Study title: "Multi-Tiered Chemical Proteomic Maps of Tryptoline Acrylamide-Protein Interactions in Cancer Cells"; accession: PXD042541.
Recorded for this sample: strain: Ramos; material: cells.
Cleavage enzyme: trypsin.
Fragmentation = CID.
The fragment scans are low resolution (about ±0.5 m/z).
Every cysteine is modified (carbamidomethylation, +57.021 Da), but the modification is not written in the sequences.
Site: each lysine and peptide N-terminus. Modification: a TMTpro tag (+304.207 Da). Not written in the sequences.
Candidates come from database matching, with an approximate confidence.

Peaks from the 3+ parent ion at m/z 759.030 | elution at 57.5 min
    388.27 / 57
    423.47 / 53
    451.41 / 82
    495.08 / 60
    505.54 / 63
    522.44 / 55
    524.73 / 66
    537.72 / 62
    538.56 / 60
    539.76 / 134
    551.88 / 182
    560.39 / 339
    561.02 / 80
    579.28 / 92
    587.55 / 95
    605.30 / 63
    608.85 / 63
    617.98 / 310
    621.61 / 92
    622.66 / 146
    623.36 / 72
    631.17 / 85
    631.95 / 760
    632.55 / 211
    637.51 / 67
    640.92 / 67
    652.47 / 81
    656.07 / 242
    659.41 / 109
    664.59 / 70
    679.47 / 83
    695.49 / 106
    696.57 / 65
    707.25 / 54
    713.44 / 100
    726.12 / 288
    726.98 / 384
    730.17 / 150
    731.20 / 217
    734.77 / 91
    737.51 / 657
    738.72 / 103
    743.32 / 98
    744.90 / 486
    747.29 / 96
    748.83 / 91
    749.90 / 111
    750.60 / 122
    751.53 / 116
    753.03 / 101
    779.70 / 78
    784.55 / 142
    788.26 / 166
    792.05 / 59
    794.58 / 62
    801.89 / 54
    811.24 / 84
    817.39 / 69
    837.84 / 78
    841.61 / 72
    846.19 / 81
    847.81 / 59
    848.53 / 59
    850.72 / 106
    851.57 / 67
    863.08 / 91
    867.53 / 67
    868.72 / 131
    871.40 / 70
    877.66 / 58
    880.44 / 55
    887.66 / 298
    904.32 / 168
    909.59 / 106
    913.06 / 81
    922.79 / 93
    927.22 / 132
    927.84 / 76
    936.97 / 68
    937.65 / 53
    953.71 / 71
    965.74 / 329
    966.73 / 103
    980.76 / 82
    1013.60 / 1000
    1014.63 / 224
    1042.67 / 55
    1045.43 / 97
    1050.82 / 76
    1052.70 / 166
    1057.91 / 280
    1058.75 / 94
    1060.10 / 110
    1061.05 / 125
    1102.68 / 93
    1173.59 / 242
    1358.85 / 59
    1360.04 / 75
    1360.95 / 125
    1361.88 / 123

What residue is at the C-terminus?
R, that is, arginine.

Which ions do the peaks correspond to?
y8 1013.60, y9 +C 1173.59, y9 2+ 587.55, y10 2+ +H 656.07, y11 2+ +D 713.44, b2 +TV 505.54, b3 +F 652.47, b5 +VV 850.72, b6 +D 965.74, b7 +H 1102.68, b8 2+ +C 631.95, b9 +P 1360.04, b12 2+ +YMA 863.08, b13 2+ +E 927.84, b5 13C 851.57, b6 13C 966.73, y8 13C 1014.63

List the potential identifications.
TVFVVDHCPYMAESCR, 0.99

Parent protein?
Integrator complex subunit 13 (INTS13, Q9NVM9), residues 10 to 25.